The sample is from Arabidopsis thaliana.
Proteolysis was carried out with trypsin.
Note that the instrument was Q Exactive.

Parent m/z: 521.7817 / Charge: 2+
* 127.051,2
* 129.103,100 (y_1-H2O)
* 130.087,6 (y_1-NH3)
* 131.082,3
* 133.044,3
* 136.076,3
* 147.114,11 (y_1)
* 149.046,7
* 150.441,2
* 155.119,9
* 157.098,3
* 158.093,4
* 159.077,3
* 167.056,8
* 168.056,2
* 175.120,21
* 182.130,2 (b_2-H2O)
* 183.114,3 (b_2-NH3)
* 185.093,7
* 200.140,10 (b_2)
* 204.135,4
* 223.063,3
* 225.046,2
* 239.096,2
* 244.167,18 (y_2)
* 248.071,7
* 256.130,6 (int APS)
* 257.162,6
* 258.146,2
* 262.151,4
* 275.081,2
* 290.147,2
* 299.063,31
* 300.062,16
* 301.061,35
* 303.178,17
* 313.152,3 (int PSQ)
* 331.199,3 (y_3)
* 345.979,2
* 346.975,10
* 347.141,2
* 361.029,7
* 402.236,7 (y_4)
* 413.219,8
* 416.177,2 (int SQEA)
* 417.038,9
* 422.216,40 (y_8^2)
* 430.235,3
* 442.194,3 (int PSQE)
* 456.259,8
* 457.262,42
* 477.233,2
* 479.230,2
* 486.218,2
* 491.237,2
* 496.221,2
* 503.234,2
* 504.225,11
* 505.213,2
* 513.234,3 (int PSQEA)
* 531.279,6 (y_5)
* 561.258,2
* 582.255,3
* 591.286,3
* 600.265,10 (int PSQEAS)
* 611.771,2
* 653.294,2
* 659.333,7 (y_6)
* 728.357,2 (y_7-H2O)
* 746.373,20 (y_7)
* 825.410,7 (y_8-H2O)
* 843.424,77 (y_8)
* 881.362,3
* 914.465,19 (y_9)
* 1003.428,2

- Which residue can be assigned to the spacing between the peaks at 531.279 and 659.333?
  Observed 128.054, residue mass 128.059, matched to glutamine (Q).

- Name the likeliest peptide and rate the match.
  {"KAPSQEASPK": "99%"}